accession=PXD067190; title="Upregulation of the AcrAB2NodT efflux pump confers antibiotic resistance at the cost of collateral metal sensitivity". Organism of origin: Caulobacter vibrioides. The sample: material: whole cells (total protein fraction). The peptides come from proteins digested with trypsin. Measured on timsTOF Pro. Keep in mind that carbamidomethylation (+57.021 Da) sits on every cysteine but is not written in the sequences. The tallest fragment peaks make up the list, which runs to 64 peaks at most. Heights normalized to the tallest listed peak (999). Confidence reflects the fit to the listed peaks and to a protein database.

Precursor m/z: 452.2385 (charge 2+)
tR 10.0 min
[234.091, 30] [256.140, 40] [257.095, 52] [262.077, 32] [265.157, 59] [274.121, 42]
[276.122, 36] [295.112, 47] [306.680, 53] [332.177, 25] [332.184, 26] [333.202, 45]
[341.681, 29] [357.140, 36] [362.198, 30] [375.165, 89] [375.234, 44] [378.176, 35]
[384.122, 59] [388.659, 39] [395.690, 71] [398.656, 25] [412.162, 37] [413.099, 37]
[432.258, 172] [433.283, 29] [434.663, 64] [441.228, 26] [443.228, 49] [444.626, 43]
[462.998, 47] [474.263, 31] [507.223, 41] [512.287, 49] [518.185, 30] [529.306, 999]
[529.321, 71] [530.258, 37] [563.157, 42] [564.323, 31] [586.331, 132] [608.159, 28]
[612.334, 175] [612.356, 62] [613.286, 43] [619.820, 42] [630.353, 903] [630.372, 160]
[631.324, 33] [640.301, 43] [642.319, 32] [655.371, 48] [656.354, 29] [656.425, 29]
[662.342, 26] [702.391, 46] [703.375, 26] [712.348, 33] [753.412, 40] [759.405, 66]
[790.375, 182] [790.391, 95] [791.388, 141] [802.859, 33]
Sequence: LCTPGVTR (very high, 98%)
Theoretical neutral mass: 902.4644 Da
Bond coverage: 5 of 7
Residues the ladder does not order: V6-R8
Fragment annotation: 265.16 = y5^2; 274.12 = b2; 306.68 = y6-H2O^2; 375.17 = b3; 375.23 = y3; 395.69 = y7^2; 432.26 = y4; 443.23 = precursor-H2O^2; 512.29 = y5-NH3; 529.31 = y5; 630.35 = y6; 790.39 = y7